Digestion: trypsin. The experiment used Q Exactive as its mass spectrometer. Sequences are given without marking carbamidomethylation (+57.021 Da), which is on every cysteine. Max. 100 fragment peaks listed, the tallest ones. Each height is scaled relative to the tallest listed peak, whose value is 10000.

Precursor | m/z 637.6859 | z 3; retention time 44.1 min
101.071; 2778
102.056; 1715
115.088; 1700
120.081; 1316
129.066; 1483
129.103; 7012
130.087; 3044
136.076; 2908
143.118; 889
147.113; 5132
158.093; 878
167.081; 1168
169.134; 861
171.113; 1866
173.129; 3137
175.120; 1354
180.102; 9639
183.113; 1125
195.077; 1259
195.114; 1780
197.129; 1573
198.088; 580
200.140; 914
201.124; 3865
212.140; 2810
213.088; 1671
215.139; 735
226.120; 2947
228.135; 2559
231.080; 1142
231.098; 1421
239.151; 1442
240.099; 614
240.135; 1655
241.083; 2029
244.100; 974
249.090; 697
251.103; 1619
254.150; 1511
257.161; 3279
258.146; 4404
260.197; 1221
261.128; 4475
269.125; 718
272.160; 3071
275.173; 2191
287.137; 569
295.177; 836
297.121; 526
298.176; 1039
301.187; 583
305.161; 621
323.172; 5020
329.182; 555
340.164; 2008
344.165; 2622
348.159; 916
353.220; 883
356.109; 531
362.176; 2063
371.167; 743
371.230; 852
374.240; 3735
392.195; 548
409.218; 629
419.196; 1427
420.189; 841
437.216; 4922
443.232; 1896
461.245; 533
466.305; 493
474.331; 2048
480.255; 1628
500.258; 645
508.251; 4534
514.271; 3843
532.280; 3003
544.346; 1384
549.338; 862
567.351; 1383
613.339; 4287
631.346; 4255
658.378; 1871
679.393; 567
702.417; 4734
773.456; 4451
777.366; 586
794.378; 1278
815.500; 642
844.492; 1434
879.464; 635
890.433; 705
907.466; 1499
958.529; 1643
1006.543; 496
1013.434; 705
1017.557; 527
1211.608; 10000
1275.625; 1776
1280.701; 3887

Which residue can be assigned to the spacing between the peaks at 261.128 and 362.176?
The two peaks differ by 101.048; this matches threonine (T), residue mass 101.048.

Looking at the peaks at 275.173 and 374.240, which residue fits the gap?
The two peaks differ by 99.067; this matches valine (V), residue mass 99.068.

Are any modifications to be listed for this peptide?
Yes, it carries oxidation on M2.

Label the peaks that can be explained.
101.07 (immonium Q), 129.10 (y1-H2O+), 130.09 (y1-NH3+), 147.11 (y1+), 197.13 (b2-CH4SO+), 254.15 (int. TVA-H2O), 257.16 (y2-H2O+), 258.15 (y2-NH3+), 261.13 (b2+), 272.16 (int. TVA), 275.17 (y2+), 287.14 (int. AGTG), 298.18 (b3-CH4SO+), 323.17 (int. PPQ), 329.18 (int. GTGI), 340.16 (int. PQN), 344.17 (b3-H2O+), 348.16 (int. M[Oxidation]TV), 362.18 (b3+), 371.23 (int. TVAV), 374.24 (y3+), 419.20 (int. M[Oxidation]TVA), 437.22 (int. PPQN), 443.23 (b4-H2O+), 461.25 (b4+), 508.25 (int. PPQNA), 514.27 (b5-H2O+), 532.28 (b5+), 544.35 (y5+), 567.35 (b6-CH4SO+), 613.34 (b6-H2O+), 631.35 (b6+), 702.42 (y7+), 773.46 (y8+), 844.49 (y9+), 958.53 (y10+), 1280.70 (y13+)

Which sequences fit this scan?
LM[Oxidation]TVAVPPQNAAGTGIVQK [99%]

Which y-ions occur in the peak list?
y1, y2, y3, y5, y7, y8, y9, y10 and y13.

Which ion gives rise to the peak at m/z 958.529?
Peak at m/z 958.529, assigned y10+: the last 10 residues (NAAGTGIVQK), charge 1+.

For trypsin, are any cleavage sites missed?
None.

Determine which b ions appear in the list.
b2, b3, b4, b5 and b6.